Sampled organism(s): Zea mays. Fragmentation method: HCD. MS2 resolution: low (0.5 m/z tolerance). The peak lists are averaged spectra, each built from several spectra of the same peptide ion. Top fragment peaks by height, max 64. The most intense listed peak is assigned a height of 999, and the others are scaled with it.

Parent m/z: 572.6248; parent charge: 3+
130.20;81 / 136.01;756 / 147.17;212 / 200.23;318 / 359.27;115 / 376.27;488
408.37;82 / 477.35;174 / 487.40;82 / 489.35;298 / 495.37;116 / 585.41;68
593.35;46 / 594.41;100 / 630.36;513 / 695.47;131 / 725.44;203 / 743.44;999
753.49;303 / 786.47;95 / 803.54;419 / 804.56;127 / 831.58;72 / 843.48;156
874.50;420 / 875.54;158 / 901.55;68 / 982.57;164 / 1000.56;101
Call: FTHEDLVASLNLNN(deam)K
P(correct): 0.85
Other contenders: FTHEDLVASLNLN(deam)NK (prob. 0.15)
Localization is not certain.
Mods: deamidation on N14; Monoisotopic mass: 1714.8526 Da; Intensity explained: 65%; Order not fixed by the main ion series: F1-D5, L10-N11, N13-N14
Fragment matches (best match):
mz,ion
130.20,y1-17
147.17,y1
376.27,y3
487.40,y9(2+)
489.35,y4
585.41,y5-18
630.36,b5
725.44,b6-18 or y13-18(2+)
743.44,b6
786.47,y7-17
803.54,y7
804.56,y7 iso1
874.50,y8
875.54,y8 iso1
982.57,b9-18
1000.56,b9